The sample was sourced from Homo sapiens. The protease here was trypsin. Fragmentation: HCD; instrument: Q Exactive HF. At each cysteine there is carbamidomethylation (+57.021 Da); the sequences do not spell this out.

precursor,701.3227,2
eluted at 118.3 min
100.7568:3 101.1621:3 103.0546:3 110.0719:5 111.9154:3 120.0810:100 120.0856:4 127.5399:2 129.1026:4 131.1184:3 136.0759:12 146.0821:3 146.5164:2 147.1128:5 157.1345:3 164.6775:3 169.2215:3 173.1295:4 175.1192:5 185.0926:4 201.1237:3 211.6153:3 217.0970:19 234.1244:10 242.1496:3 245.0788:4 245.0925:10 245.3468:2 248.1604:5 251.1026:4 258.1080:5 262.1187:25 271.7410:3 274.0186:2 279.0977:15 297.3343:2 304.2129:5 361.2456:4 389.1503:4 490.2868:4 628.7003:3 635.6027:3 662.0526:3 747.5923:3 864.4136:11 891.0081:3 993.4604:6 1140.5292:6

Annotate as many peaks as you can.
120.0810 is immonium F, 262.1187 is b2, 864.4136 is y7, 234.1244 is a2, 245.0925 is b2-NH3, 993.4604 is y8, 1140.5292 is y9, 258.1080 is int(QE), 248.1604 is y2, 147.1128 is y1, 361.2456 is y3, 129.1026 is y1-H2O, 490.2868 is y4, 389.1503 is int(MQE), 245.0788 is int(ED)

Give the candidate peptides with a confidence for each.
FNFEDMQEITK [secure, 99%]

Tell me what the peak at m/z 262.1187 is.
m/z 262.1187 is b2: the first 2 residues (FN), charge 1+.